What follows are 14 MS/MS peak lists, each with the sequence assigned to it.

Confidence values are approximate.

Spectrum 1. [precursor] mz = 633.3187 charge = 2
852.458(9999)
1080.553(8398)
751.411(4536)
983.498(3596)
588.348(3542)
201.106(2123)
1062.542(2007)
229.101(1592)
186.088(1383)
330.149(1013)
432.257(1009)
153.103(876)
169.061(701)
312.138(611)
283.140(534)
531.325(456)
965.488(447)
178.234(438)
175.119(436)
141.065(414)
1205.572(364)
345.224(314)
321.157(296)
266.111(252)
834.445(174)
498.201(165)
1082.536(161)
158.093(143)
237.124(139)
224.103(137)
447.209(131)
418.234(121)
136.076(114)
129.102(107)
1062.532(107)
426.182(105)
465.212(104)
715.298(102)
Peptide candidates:
  ANPMTYGVSGLR 0.99
Matched peaks:
852.458(9999) "y8"
1080.553(8398) "y10"
751.411(4536) "y7"
983.498(3596) "y9"
588.348(3542) "y6"
201.106(2123) "int(PM-CO)"
1062.542(2007) "y10-H2O"
229.101(1592) "int(PM)"
186.088(1383) "b2"
330.149(1013) "int(PMT)"
432.257(1009) "y4"
153.103(876) "unassigned"
169.061(701) "b2-NH3"
312.138(611) "int(PMT-H2O)"
283.140(534) "b3"
531.325(456) "y5"
965.488(447) "y9-H2O"
178.234(438) "unassigned"
175.119(436) "y1"
141.065(414) "unassigned"
1205.572(364) "unassigned"
345.224(314) "y3"
321.157(296) "unassigned"
266.111(252) "b3-NH3"
834.445(174) "y8-H2O"
498.201(165) "b5-NH3"
1082.536(161) "unassigned"
158.093(143) "a2"
237.124(139) "unassigned"
224.103(137) "unassigned"
447.209(131) "unassigned"
418.234(121) "unassigned"
136.076(114) "immonium Y"
129.102(107) "unassigned"
1062.532(107) "unassigned"
426.182(105) "unassigned"
465.212(104) "unassigned"
715.298(102) "unassigned"

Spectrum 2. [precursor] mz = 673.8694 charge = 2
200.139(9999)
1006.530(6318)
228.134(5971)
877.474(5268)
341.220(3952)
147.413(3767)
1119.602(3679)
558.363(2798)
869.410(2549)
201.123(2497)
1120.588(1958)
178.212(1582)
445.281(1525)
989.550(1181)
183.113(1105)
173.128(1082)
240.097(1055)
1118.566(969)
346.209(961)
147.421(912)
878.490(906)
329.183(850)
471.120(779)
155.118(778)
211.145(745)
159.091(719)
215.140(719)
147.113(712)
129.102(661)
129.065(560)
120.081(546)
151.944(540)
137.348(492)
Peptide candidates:
  NLLEGFN[Deamidated]LVQAK 0.95
Matched peaks:
200.139(9999) "a2"
1006.530(6318) "y9"
228.134(5971) "b2"
877.474(5268) "y8"
341.220(3952) "b3"
147.413(3767) "unassigned"
1119.602(3679) "y10"
558.363(2798) "y5"
869.410(2549) "unassigned"
201.123(2497) "y2-NH3"
1120.588(1958) "unassigned"
178.212(1582) "unassigned"
445.281(1525) "y4"
989.550(1181) "unassigned"
183.113(1105) "unassigned"
173.128(1082) "unassigned"
240.097(1055) "unassigned"
1118.566(969) "unassigned"
346.209(961) "y3"
147.421(912) "unassigned"
878.490(906) "unassigned"
329.183(850) "y3-NH3"
471.120(779) "unassigned"
155.118(778) "unassigned"
211.145(745) "unassigned"
159.091(719) "unassigned"
215.140(719) "unassigned"
147.113(712) "y1"
129.102(661) "y1-H2O"
129.065(560) "unassigned"
120.081(546) "immonium F"
151.944(540) "unassigned"
137.348(492) "unassigned"

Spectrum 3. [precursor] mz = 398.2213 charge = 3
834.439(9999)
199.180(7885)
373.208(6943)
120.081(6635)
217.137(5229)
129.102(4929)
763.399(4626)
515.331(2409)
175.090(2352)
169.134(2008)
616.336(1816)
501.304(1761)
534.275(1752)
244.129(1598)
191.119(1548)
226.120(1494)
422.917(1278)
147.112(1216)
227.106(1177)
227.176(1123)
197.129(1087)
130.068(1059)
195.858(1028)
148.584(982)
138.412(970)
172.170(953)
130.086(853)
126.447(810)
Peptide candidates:
  LLMAFDKPEK isolated at M+1 0.99
Matched peaks:
834.439(9999) "y7"
199.180(7885) "a2"
373.208(6943) "y3"
120.081(6635) "immonium F"
217.137(5229) "unassigned"
129.102(4929) "y1-H2O"
763.399(4626) "y6"
515.331(2409) "unassigned"
175.090(2352) "unassigned"
169.134(2008) "unassigned"
616.336(1816) "y5"
501.304(1761) "y4"
534.275(1752) "unassigned"
244.129(1598) "int(DK)"
191.119(1548) "unassigned"
226.120(1494) "unassigned"
422.917(1278) "unassigned"
147.112(1216) "y1"
227.106(1177) "unassigned"
227.176(1123) "b2"
197.129(1087) "unassigned"
130.068(1059) "y2-NH3²⁺"
195.858(1028) "unassigned"
148.584(982) "unassigned"
138.412(970) "unassigned"
172.170(953) "unassigned"
130.086(853) "y1-NH3"
126.447(810) "unassigned"

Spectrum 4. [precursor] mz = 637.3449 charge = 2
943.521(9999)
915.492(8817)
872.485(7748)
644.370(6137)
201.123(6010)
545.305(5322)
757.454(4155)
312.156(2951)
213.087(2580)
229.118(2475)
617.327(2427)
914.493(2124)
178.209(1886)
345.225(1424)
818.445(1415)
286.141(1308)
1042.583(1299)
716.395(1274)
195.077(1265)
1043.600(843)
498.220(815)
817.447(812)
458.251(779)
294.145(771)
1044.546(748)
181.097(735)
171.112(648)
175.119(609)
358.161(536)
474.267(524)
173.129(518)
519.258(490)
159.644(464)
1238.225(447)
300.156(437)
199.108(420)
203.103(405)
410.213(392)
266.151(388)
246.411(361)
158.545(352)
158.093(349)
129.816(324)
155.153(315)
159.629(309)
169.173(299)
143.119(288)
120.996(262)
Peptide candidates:
  ETVADLVAEGLR isolated at M+1 0.99
Matched peaks:
943.521(9999) "y9"
915.492(8817) "unassigned"
872.485(7748) "y8"
644.370(6137) "y6"
201.123(6010) "int(TV)"
545.305(5322) "y5"
757.454(4155) "y7"
312.156(2951) "b3-H2O"
213.087(2580) "b2-H2O"
229.118(2475) "int(DL)"
617.327(2427) "unassigned"
914.493(2124) "unassigned"
178.209(1886) "unassigned"
345.225(1424) "y3"
818.445(1415) "unassigned"
286.141(1308) "int(VAD)"
1042.583(1299) "y10"
716.395(1274) "unassigned"
195.077(1265) "unassigned"
1043.600(843) "unassigned"
498.220(815) "b5-H2O"
817.447(812) "unassigned"
458.251(779) "unassigned"
294.145(771) "unassigned"
1044.546(748) "unassigned"
181.097(735) "unassigned"
171.112(648) "int(VA)"
175.119(609) "y1"
358.161(536) "unassigned"
474.267(524) "y4"
173.129(518) "int(TV-CO)"
519.258(490) "unassigned"
159.644(464) "unassigned"
1238.225(447) "unassigned"
300.156(437) "int(ADL)"
199.108(420) "unassigned"
203.103(405) "a2"
410.213(392) "unassigned"
266.151(388) "unassigned"
246.411(361) "unassigned"
158.545(352) "unassigned"
158.093(349) "y1-NH3"
129.816(324) "unassigned"
155.153(315) "unassigned"
159.629(309) "unassigned"
169.173(299) "unassigned"
143.119(288) "int(VA-CO)"
120.996(262) "unassigned"

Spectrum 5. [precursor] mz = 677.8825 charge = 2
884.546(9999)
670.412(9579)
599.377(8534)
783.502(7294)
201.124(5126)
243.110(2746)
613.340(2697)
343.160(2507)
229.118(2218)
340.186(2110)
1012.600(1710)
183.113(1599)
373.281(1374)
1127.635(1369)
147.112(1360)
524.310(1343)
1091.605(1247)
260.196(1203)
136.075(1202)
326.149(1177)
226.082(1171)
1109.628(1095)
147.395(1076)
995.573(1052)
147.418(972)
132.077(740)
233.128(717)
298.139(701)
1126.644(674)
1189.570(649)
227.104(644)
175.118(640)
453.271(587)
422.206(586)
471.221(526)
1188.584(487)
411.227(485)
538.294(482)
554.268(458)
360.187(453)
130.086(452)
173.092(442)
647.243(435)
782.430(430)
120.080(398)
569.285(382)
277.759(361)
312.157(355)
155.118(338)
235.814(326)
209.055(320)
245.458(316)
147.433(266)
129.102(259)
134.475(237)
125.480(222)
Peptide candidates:
  N[Deamidated]INQTIAPELLK 0.98
Matched peaks:
884.546(9999) "y8"
670.412(9579) "y6"
599.377(8534) "y5"
783.502(7294) "y7"
201.124(5126) "a2"
243.110(2746) "int(NQ)"
613.340(2697) "unassigned"
343.160(2507) "b3"
229.118(2218) "b2"
340.186(2110) "int(PEL)"
1012.600(1710) "y9"
183.113(1599) "unassigned"
373.281(1374) "y3"
1127.635(1369) "unassigned"
147.112(1360) "y1"
524.310(1343) "unassigned"
1091.605(1247) "unassigned"
260.196(1203) "y2"
136.075(1202) "unassigned"
326.149(1177) "unassigned"
226.082(1171) "unassigned"
1109.628(1095) "y10-NH3"
147.395(1076) "unassigned"
995.573(1052) "y9-NH3"
147.418(972) "unassigned"
132.077(740) "unassigned"
233.128(717) "unassigned"
298.139(701) "int(APE)"
1126.644(674) "y10"
1189.570(649) "unassigned"
227.104(644) "int(PE)"
175.118(640) "unassigned"
453.271(587) "int(PELL)"
422.206(586) "unassigned"
471.221(526) "b4"
1188.584(487) "unassigned"
411.227(485) "unassigned"
538.294(482) "unassigned"
554.268(458) "unassigned"
360.187(453) "unassigned"
130.086(452) "y1-NH3"
173.092(442) "unassigned"
647.243(435) "unassigned"
782.430(430) "unassigned"
120.080(398) "unassigned"
569.285(382) "unassigned"
277.759(361) "unassigned"
312.157(355) "unassigned"
155.118(338) "unassigned"
235.814(326) "unassigned"
209.055(320) "unassigned"
245.458(316) "unassigned"
147.433(266) "unassigned"
129.102(259) "y1-H2O"
134.475(237) "unassigned"
125.480(222) "unassigned"

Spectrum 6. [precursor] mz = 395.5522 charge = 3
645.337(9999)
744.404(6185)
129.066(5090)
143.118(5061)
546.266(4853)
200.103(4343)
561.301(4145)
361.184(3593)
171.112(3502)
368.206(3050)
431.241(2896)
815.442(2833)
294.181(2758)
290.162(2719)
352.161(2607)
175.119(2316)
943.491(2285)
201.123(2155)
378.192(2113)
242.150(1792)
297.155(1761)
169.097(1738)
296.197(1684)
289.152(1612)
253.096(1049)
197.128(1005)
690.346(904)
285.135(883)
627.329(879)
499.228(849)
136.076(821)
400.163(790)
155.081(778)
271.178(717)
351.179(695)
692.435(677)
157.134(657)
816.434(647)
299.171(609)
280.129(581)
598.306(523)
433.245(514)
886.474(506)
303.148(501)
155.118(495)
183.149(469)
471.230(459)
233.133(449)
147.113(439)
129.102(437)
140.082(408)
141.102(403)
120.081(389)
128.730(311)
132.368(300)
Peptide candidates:
  GALGAAVVN[Deamidated]HFK 0.99
Matched peaks:
645.337(9999) "y5"
744.404(6185) "y6"
129.066(5090) "b2"
143.118(5061) "int(LG-CO)"
546.266(4853) "y4"
200.103(4343) "int(GAA)"
561.301(4145) "unassigned"
361.184(3593) "unassigned"
171.112(3502) "int(LG)"
368.206(3050) "unassigned"
431.241(2896) "y3"
815.442(2833) "y7"
294.181(2758) "y2"
290.162(2719) "unassigned"
352.161(2607) "int(VN[Deamidated]H)"
175.119(2316) "unassigned"
943.491(2285) "y9"
201.123(2155) "unassigned"
378.192(2113) "unassigned"
242.150(1792) "b3"
297.155(1761) "unassigned"
169.097(1738) "unassigned"
296.197(1684) "unassigned"
289.152(1612) "unassigned"
253.096(1049) "unassigned"
197.128(1005) "unassigned"
690.346(904) "unassigned"
285.135(883) "int(HF)"
627.329(879) "unassigned"
499.228(849) "int(VN[Deamidated]HF)"
136.076(821) "unassigned"
400.163(790) "int(N[Deamidated]HF)"
155.081(778) "unassigned"
271.178(717) "a4"
351.179(695) "unassigned"
692.435(677) "unassigned"
157.134(657) "unassigned"
816.434(647) "unassigned"
299.171(609) "b4"
280.129(581) "unassigned"
598.306(523) "unassigned"
433.245(514) "unassigned"
886.474(506) "y8"
303.148(501) "unassigned"
155.118(495) "unassigned"
183.149(469) "unassigned"
471.230(459) "unassigned"
233.133(449) "unassigned"
147.113(439) "y1"
129.102(437) "y1-H2O"
140.082(408) "unassigned"
141.102(403) "unassigned"
120.081(389) "immonium F"
128.730(311) "unassigned"
132.368(300) "unassigned"

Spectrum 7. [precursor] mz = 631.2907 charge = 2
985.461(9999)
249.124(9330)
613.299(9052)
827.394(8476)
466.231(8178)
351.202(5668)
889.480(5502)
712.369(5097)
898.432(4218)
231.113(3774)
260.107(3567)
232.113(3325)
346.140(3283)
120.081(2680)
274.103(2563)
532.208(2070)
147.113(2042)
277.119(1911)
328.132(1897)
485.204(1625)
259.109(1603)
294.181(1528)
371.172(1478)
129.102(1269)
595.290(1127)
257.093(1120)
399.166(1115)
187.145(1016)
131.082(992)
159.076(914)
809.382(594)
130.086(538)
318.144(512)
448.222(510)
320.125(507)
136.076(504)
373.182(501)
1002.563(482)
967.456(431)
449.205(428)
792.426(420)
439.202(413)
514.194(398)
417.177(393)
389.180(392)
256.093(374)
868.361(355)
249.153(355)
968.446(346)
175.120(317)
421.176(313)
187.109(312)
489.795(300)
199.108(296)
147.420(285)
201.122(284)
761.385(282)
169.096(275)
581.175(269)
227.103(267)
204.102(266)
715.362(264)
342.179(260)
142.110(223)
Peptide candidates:
  EFSADVFN[Deamidated]GFK 0.99
Matched peaks:
985.461(9999) "y9"
249.124(9330) "a2"
613.299(9052) "y5"
827.394(8476) "y7"
466.231(8178) "y4"
351.202(5668) "y3"
889.480(5502) "unassigned"
712.369(5097) "y6"
898.432(4218) "y8"
231.113(3774) "unassigned"
260.107(3567) "unassigned"
232.113(3325) "unassigned"
346.140(3283) "b3-H2O"
120.081(2680) "immonium F"
274.103(2563) "int(SAD)"
532.208(2070) "b5-H2O"
147.113(2042) "y1"
277.119(1911) "b2"
328.132(1897) "unassigned"
485.204(1625) "unassigned"
259.109(1603) "b2-H2O"
294.181(1528) "y2"
371.172(1478) "unassigned"
129.102(1269) "y1-H2O"
595.290(1127) "unassigned"
257.093(1120) "unassigned"
399.166(1115) "unassigned"
187.145(1016) "unassigned"
131.082(992) "int(SA-CO)"
159.076(914) "int(SA)"
809.382(594) "y7-H2O"
130.086(538) "y1-NH3"
318.144(512) "unassigned"
448.222(510) "y4-H2O"
320.125(507) "int(FN[Deamidated]G)"
136.076(504) "unassigned"
373.182(501) "unassigned"
1002.563(482) "unassigned"
967.456(431) "y9-H2O"
449.205(428) "y4-NH3"
792.426(420) "unassigned"
439.202(413) "unassigned"
514.194(398) "unassigned"
417.177(393) "b4-H2O"
389.180(392) "unassigned"
256.093(374) "int(SAD-H2O)"
868.361(355) "unassigned"
249.153(355) "unassigned"
968.446(346) "y9-NH3"
175.120(317) "unassigned"
421.176(313) "unassigned"
187.109(312) "unassigned"
489.795(300) "unassigned"
199.108(296) "unassigned"
147.420(285) "unassigned"
201.122(284) "unassigned"
761.385(282) "unassigned"
169.096(275) "unassigned"
581.175(269) "unassigned"
227.103(267) "unassigned"
204.102(266) "unassigned"
715.362(264) "unassigned"
342.179(260) "unassigned"
142.110(223) "unassigned"

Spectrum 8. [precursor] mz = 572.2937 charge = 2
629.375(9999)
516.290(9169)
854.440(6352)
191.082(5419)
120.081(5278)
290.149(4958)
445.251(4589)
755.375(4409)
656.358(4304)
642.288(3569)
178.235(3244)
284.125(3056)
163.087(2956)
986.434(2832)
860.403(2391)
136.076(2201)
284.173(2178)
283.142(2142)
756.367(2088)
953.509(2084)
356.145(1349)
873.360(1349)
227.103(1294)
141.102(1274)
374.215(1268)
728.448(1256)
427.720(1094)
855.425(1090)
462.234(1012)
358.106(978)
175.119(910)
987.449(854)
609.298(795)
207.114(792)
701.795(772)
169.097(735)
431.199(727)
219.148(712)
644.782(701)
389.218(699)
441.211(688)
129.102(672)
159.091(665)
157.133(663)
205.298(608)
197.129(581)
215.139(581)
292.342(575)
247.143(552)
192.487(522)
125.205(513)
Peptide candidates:
  [Carbamyl]-FVVLNEDHK 0.85
Matched peaks:
629.375(9999) "unassigned"
516.290(9169) "unassigned"
854.440(6352) "y7"
191.082(5419) "b1"
120.081(5278) "immonium F"
290.149(4958) "b2"
445.251(4589) "unassigned"
755.375(4409) "y6"
656.358(4304) "unassigned"
642.288(3569) "y5"
178.235(3244) "unassigned"
284.125(3056) "unassigned"
163.087(2956) "a1"
986.434(2832) "unassigned"
860.403(2391) "b7"
136.076(2201) "unassigned"
284.173(2178) "y2"
283.142(2142) "unassigned"
756.367(2088) "unassigned"
953.509(2084) "y8"
356.145(1349) "unassigned"
873.360(1349) "unassigned"
227.103(1294) "unassigned"
141.102(1274) "unassigned"
374.215(1268) "unassigned"
728.448(1256) "unassigned"
427.720(1094) "y7²⁺"
855.425(1090) "unassigned"
462.234(1012) "unassigned"
358.106(978) "unassigned"
175.119(910) "unassigned"
987.449(854) "unassigned"
609.298(795) "unassigned"
207.114(792) "unassigned"
701.795(772) "unassigned"
169.097(735) "unassigned"
431.199(727) "unassigned"
219.148(712) "unassigned"
644.782(701) "unassigned"
389.218(699) "b3"
441.211(688) "unassigned"
129.102(672) "y1-H2O"
159.091(665) "unassigned"
157.133(663) "unassigned"
205.298(608) "unassigned"
197.129(581) "unassigned"
215.139(581) "unassigned"
292.342(575) "unassigned"
247.143(552) "unassigned"
192.487(522) "unassigned"
125.205(513) "unassigned"

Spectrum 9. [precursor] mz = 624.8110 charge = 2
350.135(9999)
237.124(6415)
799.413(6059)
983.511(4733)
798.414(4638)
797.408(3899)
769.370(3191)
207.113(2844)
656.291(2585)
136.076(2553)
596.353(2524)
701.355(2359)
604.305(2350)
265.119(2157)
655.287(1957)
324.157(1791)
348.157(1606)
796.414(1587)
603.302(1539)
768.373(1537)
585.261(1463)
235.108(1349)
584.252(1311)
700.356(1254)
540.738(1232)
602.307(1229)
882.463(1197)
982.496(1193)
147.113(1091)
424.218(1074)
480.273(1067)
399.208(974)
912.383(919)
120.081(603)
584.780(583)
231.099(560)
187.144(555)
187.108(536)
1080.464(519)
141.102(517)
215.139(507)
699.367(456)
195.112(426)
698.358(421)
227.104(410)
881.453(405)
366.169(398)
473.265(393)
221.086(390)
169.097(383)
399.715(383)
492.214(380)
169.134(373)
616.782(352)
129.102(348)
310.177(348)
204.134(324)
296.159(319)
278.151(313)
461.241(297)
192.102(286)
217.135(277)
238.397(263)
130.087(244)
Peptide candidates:
  TYTLLAC[Carbamidomethyl]GYGK isolated at M+2 0.99
Matched peaks:
350.135(9999) "unassigned"
237.124(6415) "a2"
799.413(6059) "unassigned"
983.511(4733) "unassigned"
798.414(4638) "unassigned"
797.408(3899) "unassigned"
769.370(3191) "y7 isotope"
207.113(2844) "unassigned"
656.291(2585) "y6 isotope"
136.076(2553) "immonium Y"
596.353(2524) "unassigned"
701.355(2359) "unassigned"
604.305(2350) "unassigned"
265.119(2157) "b2"
655.287(1957) "y6"
324.157(1791) "unassigned"
348.157(1606) "b3-H2O"
796.414(1587) "unassigned"
603.302(1539) "unassigned"
768.373(1537) "y7"
585.261(1463) "unassigned"
235.108(1349) "unassigned"
584.252(1311) "y5"
700.356(1254) "unassigned"
540.738(1232) "unassigned"
602.307(1229) "unassigned"
882.463(1197) "y8 isotope"
982.496(1193) "y9"
147.113(1091) "y1"
424.218(1074) "y4"
480.273(1067) "unassigned"
399.208(974) "unassigned"
912.383(919) "unassigned"
120.081(603) "unassigned"
584.780(583) "unassigned"
231.099(560) "unassigned"
187.144(555) "unassigned"
187.108(536) "y2-NH3"
1080.464(519) "unassigned"
141.102(517) "unassigned"
215.139(507) "unassigned"
699.367(456) "unassigned"
195.112(426) "unassigned"
698.358(421) "unassigned"
227.104(410) "unassigned"
881.453(405) "y8"
366.169(398) "b3"
473.265(393) "unassigned"
221.086(390) "unassigned"
169.097(383) "unassigned"
399.715(383) "unassigned"
492.214(380) "unassigned"
169.134(373) "unassigned"
616.782(352) "unassigned"
129.102(348) "y1-H2O"
310.177(348) "unassigned"
204.134(324) "y2"
296.159(319) "unassigned"
278.151(313) "unassigned"
461.241(297) "b4-H2O"
192.102(286) "unassigned"
217.135(277) "unassigned"
238.397(263) "unassigned"
130.087(244) "y1-NH3"

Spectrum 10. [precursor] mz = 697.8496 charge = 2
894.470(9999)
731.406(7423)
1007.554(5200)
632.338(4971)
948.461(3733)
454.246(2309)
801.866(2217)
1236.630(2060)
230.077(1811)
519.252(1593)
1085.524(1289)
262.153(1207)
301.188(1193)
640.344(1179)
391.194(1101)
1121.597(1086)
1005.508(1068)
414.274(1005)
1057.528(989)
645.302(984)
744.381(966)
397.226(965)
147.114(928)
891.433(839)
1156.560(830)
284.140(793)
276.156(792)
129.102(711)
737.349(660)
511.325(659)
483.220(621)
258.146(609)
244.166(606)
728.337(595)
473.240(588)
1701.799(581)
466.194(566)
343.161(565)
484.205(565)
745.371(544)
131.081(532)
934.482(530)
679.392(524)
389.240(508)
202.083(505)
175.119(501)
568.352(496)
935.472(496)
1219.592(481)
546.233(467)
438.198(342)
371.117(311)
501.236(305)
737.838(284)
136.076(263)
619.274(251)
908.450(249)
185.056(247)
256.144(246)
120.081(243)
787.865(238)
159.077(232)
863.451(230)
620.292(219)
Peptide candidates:
  GTN[Deamidated]NLYVLQESR 0.98
Matched peaks:
894.470(9999) "y7"
731.406(7423) "y6"
1007.554(5200) "y8"
632.338(4971) "y5"
948.461(3733) "unassigned"
454.246(2309) "unassigned"
801.866(2217) "unassigned"
1236.630(2060) "y10"
230.077(1811) "int(N[Deamidated]N)"
519.252(1593) "y4"
1085.524(1289) "unassigned"
262.153(1207) "y2"
301.188(1193) "unassigned"
640.344(1179) "unassigned"
391.194(1101) "y3"
1121.597(1086) "y9"
1005.508(1068) "unassigned"
414.274(1005) "unassigned"
1057.528(989) "unassigned"
645.302(984) "unassigned"
744.381(966) "unassigned"
397.226(965) "unassigned"
147.114(928) "unassigned"
891.433(839) "unassigned"
1156.560(830) "unassigned"
284.140(793) "unassigned"
276.156(792) "unassigned"
129.102(711) "unassigned"
737.349(660) "unassigned"
511.325(659) "unassigned"
483.220(621) "b5-H2O"
258.146(609) "unassigned"
244.166(606) "unassigned"
728.337(595) "unassigned"
473.240(588) "a5"
1701.799(581) "unassigned"
466.194(566) "unassigned"
343.161(565) "int(N[Deamidated]NL)"
484.205(565) "b5-NH3"
745.371(544) "unassigned"
131.081(532) "a2"
934.482(530) "unassigned"
679.392(524) "unassigned"
389.240(508) "unassigned"
202.083(505) "int(N[Deamidated]N-CO)"
175.119(501) "y1"
568.352(496) "unassigned"
935.472(496) "unassigned"
1219.592(481) "y10-NH3"
546.233(467) "unassigned"
438.198(342) "unassigned"
371.117(311) "b4-NH3"
501.236(305) "b5"
737.838(284) "unassigned"
136.076(263) "immonium Y"
619.274(251) "unassigned"
908.450(249) "unassigned"
185.056(247) "unassigned"
256.144(246) "unassigned"
120.081(243) "unassigned"
787.865(238) "unassigned"
159.077(232) "b2"
863.451(230) "unassigned"
620.292(219) "unassigned"

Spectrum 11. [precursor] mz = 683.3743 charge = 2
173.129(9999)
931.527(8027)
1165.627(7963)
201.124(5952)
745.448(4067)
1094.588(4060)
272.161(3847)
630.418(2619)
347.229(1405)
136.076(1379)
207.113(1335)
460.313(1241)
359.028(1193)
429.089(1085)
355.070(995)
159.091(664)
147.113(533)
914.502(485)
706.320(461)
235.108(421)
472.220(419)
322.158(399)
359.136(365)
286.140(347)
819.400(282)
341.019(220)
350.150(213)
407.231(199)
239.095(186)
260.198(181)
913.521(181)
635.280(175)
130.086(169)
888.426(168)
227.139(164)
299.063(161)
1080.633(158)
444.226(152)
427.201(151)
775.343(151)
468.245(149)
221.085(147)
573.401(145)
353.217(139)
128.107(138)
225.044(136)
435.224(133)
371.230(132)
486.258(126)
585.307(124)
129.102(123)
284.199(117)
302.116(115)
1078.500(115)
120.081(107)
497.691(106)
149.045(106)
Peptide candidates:
  SIAYWN[Deamidated]GLLSLK 0.99
Matched peaks:
173.129(9999) "a2"
931.527(8027) "y8"
1165.627(7963) "y10"
201.124(5952) "b2"
745.448(4067) "y7"
1094.588(4060) "y9"
272.161(3847) "b3"
630.418(2619) "y6"
347.229(1405) "y3"
136.076(1379) "immonium Y"
207.113(1335) "int(AY-CO)"
460.313(1241) "y4"
359.028(1193) "unassigned"
429.089(1085) "unassigned"
355.070(995) "unassigned"
159.091(664) "immonium W"
147.113(533) "y1"
914.502(485) "y8-NH3"
706.320(461) "unassigned"
235.108(421) "int(AY)"
472.220(419) "int(WN[Deamidated]GL)"
322.158(399) "int(YW-CO)"
359.136(365) "int(WN[Deamidated]G)"
286.140(347) "int(N[Deamidated]GL)"
819.400(282) "unassigned"
341.019(220) "unassigned"
350.150(213) "int(YW)"
407.231(199) "a4"
239.095(186) "unassigned"
260.198(181) "y2"
913.521(181) "y8-H2O"
635.280(175) "unassigned"
130.086(169) "y1-NH3"
888.426(168) "b8-H2O"
227.139(164) "unassigned"
299.063(161) "unassigned"
1080.633(158) "unassigned"
444.226(152) "unassigned"
427.201(151) "unassigned"
775.343(151) "b7-H2O"
468.245(149) "unassigned"
221.085(147) "unassigned"
573.401(145) "y5"
353.217(139) "unassigned"
128.107(138) "unassigned"
225.044(136) "unassigned"
435.224(133) "b4"
371.230(132) "int(GLLS)"
486.258(126) "unassigned"
585.307(124) "unassigned"
129.102(123) "y1-H2O"
284.199(117) "int(GLL)"
302.116(115) "int(WN[Deamidated])"
1078.500(115) "unassigned"
120.081(107) "unassigned"
497.691(106) "unassigned"
149.045(106) "unassigned"

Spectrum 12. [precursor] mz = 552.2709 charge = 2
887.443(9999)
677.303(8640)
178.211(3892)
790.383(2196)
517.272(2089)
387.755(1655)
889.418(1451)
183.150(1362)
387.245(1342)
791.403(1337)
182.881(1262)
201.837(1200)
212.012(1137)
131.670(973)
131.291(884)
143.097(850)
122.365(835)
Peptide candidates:
  GASPLC[Carbamidomethyl]SPSAR isolated at M+1 0.90
Matched peaks:
887.443(9999) "y8"
677.303(8640) "y6"
178.211(3892) "unassigned"
790.383(2196) "y7"
517.272(2089) "y5"
387.755(1655) "unassigned"
889.418(1451) "unassigned"
183.150(1362) "unassigned"
387.245(1342) "unassigned"
791.403(1337) "unassigned"
182.881(1262) "unassigned"
201.837(1200) "unassigned"
212.012(1137) "unassigned"
131.670(973) "unassigned"
131.291(884) "unassigned"
143.097(850) "unassigned"
122.365(835) "unassigned"

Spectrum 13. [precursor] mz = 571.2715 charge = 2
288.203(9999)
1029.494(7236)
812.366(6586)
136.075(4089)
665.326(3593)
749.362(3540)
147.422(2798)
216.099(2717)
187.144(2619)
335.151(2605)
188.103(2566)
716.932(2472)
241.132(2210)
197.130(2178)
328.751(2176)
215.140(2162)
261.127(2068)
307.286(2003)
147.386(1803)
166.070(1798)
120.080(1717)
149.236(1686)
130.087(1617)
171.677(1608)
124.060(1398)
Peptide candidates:
  NTIM[Oxidation]FDDIR isolated at M+1 0.99
Matched peaks:
288.203(9999) "y2"
1029.494(7236) "unassigned"
812.366(6586) "y6"
136.075(4089) "unassigned"
665.326(3593) "y5"
749.362(3540) "unassigned"
147.422(2798) "unassigned"
216.099(2717) "b2"
187.144(2619) "unassigned"
335.151(2605) "unassigned"
188.103(2566) "a2"
716.932(2472) "unassigned"
241.132(2210) "unassigned"
197.130(2178) "unassigned"
328.751(2176) "unassigned"
215.140(2162) "unassigned"
261.127(2068) "unassigned"
307.286(2003) "unassigned"
147.386(1803) "unassigned"
166.070(1798) "unassigned"
120.080(1717) "immonium F"
149.236(1686) "unassigned"
130.087(1617) "unassigned"
171.677(1608) "unassigned"
124.060(1398) "unassigned"

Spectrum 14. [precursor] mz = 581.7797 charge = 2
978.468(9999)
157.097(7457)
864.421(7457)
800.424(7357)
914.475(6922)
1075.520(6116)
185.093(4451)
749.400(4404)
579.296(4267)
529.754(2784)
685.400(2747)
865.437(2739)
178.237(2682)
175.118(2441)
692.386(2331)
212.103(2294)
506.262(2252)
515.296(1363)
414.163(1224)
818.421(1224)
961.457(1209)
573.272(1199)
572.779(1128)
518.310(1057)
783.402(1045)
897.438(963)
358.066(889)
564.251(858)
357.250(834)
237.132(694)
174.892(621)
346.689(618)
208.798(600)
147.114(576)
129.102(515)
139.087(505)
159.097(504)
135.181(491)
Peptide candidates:
  SPNN[Deamidated]GISM[Oxidation]AVR 0.99
Matched peaks:
978.468(9999) "y9"
157.097(7457) "a2"
864.421(7457) "y8"
800.424(7357) "y8-CH4SO"
914.475(6922) "y9-CH4SO"
1075.520(6116) "y10"
185.093(4451) "b2"
749.400(4404) "y7"
579.296(4267) "y5"
529.754(2784) "y10-NH3²⁺"
685.400(2747) "y7-CH4SO"
865.437(2739) "unassigned"
178.237(2682) "unassigned"
175.118(2441) "y1"
692.386(2331) "y6"
212.103(2294) "int(PN)"
506.262(2252) "unassigned"
515.296(1363) "y5-CH4SO"
414.163(1224) "b4"
818.421(1224) "unassigned"
961.457(1209) "y9-NH3"
573.272(1199) "p-NH3²⁺"
572.779(1128) "p-H2O²⁺"
518.310(1057) "unassigned"
783.402(1045) "unassigned"
897.438(963) "unassigned"
358.066(889) "unassigned"
564.251(858) "unassigned"
357.250(834) "unassigned"
237.132(694) "unassigned"
174.892(621) "unassigned"
346.689(618) "y6²⁺"
208.798(600) "unassigned"
147.114(576) "unassigned"
129.102(515) "unassigned"
139.087(505) "unassigned"
159.097(504) "unassigned"
135.181(491) "unassigned"

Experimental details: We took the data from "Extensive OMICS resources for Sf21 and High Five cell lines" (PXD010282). Organisms in this study: Spodoptera frugiperda and Trichoplusia ni. The proteins underwent trypsin digestion. Peaks come from MaxQuant's processed lists, in which most multiply charged fragments are given as 1+.